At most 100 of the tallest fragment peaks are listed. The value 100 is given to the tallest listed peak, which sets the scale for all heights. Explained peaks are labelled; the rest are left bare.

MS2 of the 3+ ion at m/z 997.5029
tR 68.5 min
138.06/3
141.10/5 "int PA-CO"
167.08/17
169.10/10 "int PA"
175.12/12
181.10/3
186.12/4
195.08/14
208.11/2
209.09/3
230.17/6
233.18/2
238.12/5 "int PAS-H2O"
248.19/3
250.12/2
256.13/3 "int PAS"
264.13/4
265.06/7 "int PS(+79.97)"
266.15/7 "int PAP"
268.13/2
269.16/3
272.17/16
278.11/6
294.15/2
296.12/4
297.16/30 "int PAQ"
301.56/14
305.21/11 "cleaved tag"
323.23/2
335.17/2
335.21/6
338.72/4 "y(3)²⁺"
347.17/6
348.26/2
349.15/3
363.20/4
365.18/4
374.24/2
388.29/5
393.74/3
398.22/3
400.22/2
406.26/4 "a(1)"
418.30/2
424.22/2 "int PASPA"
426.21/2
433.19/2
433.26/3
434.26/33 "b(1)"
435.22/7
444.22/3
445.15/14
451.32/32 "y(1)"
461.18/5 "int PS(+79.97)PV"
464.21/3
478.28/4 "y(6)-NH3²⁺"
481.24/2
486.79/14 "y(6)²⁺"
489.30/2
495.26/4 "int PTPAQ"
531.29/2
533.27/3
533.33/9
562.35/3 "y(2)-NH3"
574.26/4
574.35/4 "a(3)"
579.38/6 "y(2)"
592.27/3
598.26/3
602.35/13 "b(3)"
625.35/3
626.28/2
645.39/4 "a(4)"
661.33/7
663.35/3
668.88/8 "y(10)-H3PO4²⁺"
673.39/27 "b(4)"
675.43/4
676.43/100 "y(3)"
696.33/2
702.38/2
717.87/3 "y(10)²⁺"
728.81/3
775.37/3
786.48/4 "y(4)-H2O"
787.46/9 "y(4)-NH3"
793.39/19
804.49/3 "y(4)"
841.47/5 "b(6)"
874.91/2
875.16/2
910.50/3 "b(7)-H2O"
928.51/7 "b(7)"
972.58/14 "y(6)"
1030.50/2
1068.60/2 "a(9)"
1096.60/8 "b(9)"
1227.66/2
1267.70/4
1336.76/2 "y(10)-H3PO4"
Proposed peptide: (+304.21)-EPAAPASPAPS(+79.97)PVPS(+79.97)PTPAQPQK(+304.21) [fair]; or (+304.21)-EPAAPASPAPS(+79.97)PVPSPT(+79.97)PAQPQK(+304.21) [speculative]
These differ only in where the modification sits.
From protein: MAP7 domain-containing protein 1 (Map7d1, A2AJI0); Species: Mus musculus; Precursor neutral mass: 2989.487 Da

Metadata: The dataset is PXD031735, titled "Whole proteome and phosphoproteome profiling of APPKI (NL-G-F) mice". Organism(s): Mus musculus. Recorded for this sample: material: brain. Proteolytic enzyme: trypsin. Recorded with HCD fragmentation (instrument: Q Exactive HF).